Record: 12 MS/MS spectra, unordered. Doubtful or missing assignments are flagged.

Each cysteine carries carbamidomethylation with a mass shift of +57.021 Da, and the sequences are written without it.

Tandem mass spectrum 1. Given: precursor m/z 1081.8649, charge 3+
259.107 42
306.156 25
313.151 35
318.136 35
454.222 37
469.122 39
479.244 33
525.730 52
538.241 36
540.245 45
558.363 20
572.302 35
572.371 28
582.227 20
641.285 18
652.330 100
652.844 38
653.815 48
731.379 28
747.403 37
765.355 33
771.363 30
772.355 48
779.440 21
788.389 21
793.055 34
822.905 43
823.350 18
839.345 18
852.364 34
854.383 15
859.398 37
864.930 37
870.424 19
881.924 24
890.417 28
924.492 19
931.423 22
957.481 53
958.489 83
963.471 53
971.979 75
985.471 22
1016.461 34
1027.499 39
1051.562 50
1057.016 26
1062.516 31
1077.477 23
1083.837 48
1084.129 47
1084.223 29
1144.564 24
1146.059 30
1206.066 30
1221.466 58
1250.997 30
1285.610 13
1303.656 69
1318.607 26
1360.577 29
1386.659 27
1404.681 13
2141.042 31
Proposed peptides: {"M[+15.9949]QHLNPDPQLIPDQITTDVNPECLVSPR": "90%"}
What each peak is: {"479.244": "y8^2", "652.330": "b11^2", "731.379": "y6", "852.364": "b7", "864.930": "y15^2", "870.424": "b15-NH3^2", "931.423": "b8-H2O", "957.481": "y8", "1027.499": "y18^2", "1077.477": "b9", "1285.610": "y11", "1303.656": "b11", "1386.659": "y12"}

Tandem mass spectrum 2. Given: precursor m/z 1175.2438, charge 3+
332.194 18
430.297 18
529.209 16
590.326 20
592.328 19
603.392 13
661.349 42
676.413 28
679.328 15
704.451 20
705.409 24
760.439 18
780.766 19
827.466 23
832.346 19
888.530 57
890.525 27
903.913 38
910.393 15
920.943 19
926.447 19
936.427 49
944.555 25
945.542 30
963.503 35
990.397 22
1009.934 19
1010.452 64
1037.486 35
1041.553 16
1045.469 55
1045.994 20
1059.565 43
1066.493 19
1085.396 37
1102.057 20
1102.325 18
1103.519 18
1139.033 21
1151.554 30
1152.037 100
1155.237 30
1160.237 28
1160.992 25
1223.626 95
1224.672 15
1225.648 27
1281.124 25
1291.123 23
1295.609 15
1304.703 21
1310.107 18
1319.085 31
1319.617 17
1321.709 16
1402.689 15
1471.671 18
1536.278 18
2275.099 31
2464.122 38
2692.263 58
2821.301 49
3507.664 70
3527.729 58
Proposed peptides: {"FTDLLLEMDENCKFDFIAVYDGPSTTAGLLK": "99%"}
What each peak is: {"430.297": "y4", "590.326": "b5", "661.349": "y13^2", "936.427": "b15^2", "944.555": "y10", "963.503": "b8", "1009.934": "b16^2", "1041.553": "y11-H2O", "1059.565": "y11", "1066.493": "b17^2", "1102.057": "y20^2", "1151.554": "b19^2", "1223.626": "y22^2", "1281.124": "y23^2", "1304.703": "y13-NH3", "1310.107": "b22-H2O^2", "1319.085": "b22^2", "1321.709": "y13", "2692.263": "y24", "2821.301": "b24"}

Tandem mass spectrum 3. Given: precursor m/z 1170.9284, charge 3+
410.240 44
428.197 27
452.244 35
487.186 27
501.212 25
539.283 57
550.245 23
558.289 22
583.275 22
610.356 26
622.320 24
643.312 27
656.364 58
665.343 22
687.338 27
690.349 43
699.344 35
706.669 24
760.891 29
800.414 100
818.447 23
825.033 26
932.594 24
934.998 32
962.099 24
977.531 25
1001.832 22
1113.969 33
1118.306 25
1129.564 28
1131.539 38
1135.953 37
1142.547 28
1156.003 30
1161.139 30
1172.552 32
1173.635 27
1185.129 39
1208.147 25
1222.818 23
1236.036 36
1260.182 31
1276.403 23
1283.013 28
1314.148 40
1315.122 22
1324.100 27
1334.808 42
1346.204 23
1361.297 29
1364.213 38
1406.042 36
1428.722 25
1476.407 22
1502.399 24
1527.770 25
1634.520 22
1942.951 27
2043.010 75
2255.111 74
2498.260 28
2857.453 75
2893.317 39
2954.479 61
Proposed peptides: {"AADISVVEVEEIVDVGTFAPEDIHVPNIYVDR": "60%", "another sequence or form": "40%"}
What each peak is: {"539.283": "b6-H2O", "656.364": "b7", "1142.547": "b11", "1185.129": "y21^2", "1314.148": "y23^2", "1942.951": "y17", "2498.260": "y22", "2954.479": "y26"}

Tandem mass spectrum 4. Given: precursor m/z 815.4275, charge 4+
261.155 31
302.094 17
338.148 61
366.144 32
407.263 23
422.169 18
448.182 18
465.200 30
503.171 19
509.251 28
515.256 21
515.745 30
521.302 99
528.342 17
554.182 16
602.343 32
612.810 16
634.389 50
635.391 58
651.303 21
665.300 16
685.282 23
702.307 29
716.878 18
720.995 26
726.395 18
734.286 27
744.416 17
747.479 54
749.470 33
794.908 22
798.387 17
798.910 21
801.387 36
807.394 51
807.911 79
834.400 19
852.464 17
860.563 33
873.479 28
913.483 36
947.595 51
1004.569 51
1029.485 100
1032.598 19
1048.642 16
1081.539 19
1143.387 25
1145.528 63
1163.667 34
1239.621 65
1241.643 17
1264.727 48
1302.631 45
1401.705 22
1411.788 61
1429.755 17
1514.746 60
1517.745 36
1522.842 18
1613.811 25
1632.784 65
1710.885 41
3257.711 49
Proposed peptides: {"KYAHM[+15.9949]VDVGQVGVNVPIPVPLPMFSFTGSR": "90%"}
What each peak is: {"407.263": "int(VPIP)", "509.251": "b9^2", "798.910": "b15-NH3^2", "801.387": "y7", "807.394": "b15^2", "1029.485": "y9", "1081.539": "b10-CH4SO", "1145.528": "b10", "1239.621": "y11", "1514.746": "b14", "1613.811": "b15", "1710.885": "b16"}

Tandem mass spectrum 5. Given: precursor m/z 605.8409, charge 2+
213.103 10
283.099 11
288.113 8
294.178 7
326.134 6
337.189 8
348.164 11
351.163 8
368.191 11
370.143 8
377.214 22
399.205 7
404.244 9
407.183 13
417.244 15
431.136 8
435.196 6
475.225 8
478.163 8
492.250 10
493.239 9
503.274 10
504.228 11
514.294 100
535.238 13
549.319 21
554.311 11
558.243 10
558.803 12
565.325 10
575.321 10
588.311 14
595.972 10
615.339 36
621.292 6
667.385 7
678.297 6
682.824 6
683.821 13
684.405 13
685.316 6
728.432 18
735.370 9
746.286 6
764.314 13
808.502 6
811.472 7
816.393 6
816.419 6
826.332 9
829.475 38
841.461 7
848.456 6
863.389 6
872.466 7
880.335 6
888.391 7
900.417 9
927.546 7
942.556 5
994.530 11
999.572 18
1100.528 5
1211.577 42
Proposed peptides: {"NPGLTLTPGVNK": "99%"}
What each peak is: {"368.191": "int(PGVN)", "417.244": "y4", "514.294": "y5", "615.339": "y6", "728.432": "y7", "811.472": "y8-H2O", "829.475": "y8", "942.556": "y9", "999.572": "y10"}

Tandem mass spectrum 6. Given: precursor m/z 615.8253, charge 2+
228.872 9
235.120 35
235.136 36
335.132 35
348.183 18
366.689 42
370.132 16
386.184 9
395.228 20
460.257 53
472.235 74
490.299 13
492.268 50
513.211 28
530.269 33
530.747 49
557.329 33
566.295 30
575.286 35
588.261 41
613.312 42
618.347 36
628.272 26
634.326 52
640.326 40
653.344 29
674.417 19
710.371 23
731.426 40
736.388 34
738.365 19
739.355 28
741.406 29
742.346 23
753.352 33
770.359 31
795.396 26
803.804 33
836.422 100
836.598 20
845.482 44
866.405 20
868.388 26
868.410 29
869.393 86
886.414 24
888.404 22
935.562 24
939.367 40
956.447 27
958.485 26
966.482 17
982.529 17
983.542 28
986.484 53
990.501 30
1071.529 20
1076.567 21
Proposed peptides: {"TFHNLEGSVVK": "99%"}
What each peak is: {"386.184": "b3", "613.312": "b5", "618.347": "y6", "731.426": "y7", "742.346": "b6", "845.482": "y8", "868.388": "b8-H2O", "869.393": "b8-NH3", "886.414": "b8", "982.529": "y9"}

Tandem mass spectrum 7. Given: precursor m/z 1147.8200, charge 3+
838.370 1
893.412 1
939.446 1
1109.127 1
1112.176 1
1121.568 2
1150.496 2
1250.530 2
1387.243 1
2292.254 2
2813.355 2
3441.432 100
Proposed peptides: {"GLNCEQCQDFYQDLPWHPAEDGHTHACR": "60%", "another sequence or form": "40%"}
What each peak is: {"838.370": "y7", "1250.530": "y11", "3441.432": "precursor"}

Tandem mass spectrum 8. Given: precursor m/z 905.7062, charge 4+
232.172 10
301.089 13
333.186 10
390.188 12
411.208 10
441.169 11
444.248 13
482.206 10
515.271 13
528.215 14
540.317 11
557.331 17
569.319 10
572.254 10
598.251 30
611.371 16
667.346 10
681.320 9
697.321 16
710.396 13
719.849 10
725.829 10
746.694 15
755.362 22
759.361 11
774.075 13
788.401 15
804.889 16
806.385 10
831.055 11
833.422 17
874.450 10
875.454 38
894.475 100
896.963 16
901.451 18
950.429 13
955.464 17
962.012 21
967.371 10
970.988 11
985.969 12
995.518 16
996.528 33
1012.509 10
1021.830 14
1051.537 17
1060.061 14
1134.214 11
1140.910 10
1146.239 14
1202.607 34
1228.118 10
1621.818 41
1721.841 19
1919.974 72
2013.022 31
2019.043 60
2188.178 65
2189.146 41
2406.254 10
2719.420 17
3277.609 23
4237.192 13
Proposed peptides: {"ALGTTLASCQDKDFVSSQINEFLVTPSLLGDHR": "90%"}
What each peak is: {"444.248": "b5", "557.331": "b6", "681.320": "b13^2", "710.396": "y6", "894.475": "y8", "901.451": "precursor-NH3^4", "955.464": "b18^2", "995.518": "y9", "1021.830": "y27^3", "2013.022": "y18", "3277.609": "y29"}

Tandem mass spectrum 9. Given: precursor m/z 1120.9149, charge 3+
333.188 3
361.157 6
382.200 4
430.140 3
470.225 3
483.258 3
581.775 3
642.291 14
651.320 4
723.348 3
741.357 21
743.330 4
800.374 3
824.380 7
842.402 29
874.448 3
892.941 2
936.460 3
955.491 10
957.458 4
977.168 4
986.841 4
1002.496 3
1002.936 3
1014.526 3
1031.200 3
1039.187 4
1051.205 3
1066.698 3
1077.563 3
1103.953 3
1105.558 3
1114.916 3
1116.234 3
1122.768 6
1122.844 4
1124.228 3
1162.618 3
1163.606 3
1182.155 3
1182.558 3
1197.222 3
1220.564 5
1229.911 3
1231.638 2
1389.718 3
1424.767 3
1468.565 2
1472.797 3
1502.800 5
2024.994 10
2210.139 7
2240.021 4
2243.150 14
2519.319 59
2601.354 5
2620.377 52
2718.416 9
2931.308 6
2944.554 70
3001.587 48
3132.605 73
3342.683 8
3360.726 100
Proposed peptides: {"DIMGPQVTPVLSVDTRPVGYSASVYNPLAWK": "90%"}
What each peak is: {"333.188": "y2", "642.291": "b6", "723.348": "b7-H2O", "741.357": "b7", "842.402": "b8", "874.448": "y7-NH3", "1077.563": "y9", "1105.558": "y20^2", "1114.916": "precursor-H2O^3", "1472.797": "y27^2", "2210.139": "y20", "2519.319": "y23", "2620.377": "y24", "2944.554": "y27", "3001.587": "y28", "3132.605": "y29", "3360.726": "precursor"}

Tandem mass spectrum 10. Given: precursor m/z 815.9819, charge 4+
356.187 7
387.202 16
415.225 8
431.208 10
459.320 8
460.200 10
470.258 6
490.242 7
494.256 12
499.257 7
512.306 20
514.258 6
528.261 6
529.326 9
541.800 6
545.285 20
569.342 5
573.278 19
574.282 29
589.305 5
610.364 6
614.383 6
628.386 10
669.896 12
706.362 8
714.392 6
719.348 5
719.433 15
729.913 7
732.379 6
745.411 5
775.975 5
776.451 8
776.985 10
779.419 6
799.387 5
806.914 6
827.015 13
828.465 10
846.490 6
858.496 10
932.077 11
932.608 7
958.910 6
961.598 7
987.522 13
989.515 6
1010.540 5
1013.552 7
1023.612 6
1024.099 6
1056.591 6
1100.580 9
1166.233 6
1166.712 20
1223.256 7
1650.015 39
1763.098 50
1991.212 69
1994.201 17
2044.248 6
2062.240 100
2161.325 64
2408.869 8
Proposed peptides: {"MAALWPFLGIVAEVLVLVTIIFIYEKRR": "90%"}
What each peak is: {"387.202": "b4", "431.208": "int(WPF)", "459.320": "y3", "573.278": "b5", "610.364": "y9-H2O^2", "669.896": "y10^2", "719.433": "y11^2", "775.975": "y12^2", "799.387": "b7-H2O", "846.490": "y6-H2O", "958.910": "y24^3", "987.522": "b9", "1100.580": "b10", "1166.233": "y20^2", "1650.015": "y13", "1763.098": "y14", "1991.212": "y16", "2044.248": "y17-H2O", "2062.240": "y17", "2161.325": "y18"}

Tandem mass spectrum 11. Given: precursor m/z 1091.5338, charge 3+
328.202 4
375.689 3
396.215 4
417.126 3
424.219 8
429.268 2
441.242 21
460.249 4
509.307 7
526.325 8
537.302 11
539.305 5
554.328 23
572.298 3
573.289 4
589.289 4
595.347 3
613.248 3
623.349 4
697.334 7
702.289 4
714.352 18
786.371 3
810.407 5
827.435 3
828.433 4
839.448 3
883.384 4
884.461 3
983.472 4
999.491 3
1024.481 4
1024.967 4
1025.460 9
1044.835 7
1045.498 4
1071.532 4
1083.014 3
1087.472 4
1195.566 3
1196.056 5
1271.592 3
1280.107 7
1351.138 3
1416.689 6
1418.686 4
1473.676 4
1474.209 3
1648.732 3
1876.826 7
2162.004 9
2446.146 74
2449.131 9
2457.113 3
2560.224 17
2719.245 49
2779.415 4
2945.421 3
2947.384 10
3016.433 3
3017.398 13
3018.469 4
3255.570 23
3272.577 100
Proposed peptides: {"AAIANLCIGDLITAIDGEDTSSMTHLEAQNK": "90%"}
What each peak is: {"417.126": "int(DGED)", "424.219": "b5-NH3", "441.242": "b5", "460.249": "y4", "537.302": "b6-NH3", "554.328": "b6", "589.289": "y5", "697.334": "b7-NH3", "714.352": "b7", "810.407": "b8-NH3", "827.435": "b8", "839.448": "y7", "884.461": "b9", "999.491": "b10", "1024.481": "y19^2", "1071.532": "y9", "1271.592": "y24-NH3^2", "1280.107": "y24^2", "1351.138": "y25-H2O^2", "1416.689": "y26^2", "1473.676": "y27^2", "2446.146": "y23", "2719.245": "y25", "3017.398": "y28", "3272.577": "precursor"}

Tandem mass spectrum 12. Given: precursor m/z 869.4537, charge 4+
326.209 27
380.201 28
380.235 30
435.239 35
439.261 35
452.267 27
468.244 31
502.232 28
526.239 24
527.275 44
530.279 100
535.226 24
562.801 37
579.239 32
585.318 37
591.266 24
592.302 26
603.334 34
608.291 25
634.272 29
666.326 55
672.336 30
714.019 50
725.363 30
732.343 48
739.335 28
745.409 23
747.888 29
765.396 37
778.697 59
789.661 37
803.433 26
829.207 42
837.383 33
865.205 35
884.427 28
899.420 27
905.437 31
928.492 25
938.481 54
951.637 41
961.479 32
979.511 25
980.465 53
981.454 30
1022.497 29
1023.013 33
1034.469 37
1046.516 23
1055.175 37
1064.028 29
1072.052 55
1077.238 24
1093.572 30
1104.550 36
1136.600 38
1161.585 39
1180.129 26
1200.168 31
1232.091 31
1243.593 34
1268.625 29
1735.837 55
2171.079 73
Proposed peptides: {"YGTPEELKELVDTAHSMGIVVLLDVVHSHASK": "60%", "another sequence or form": "40%"}
What each peak is: {"603.334": "y11^2", "666.326": "y6", "765.396": "y7", "865.205": "precursor-NH3^4", "961.479": "y9-H2O", "979.511": "y9", "2171.079": "b20"}

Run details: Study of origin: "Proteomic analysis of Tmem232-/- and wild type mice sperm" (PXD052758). Taxon: Mus musculus. Cleaved with trypsin. Acquisition instrument: timsTOF Pro. These are deconvoluted peaks, so an ion of higher charge, the precursor included, can appear at its 1+ m/z.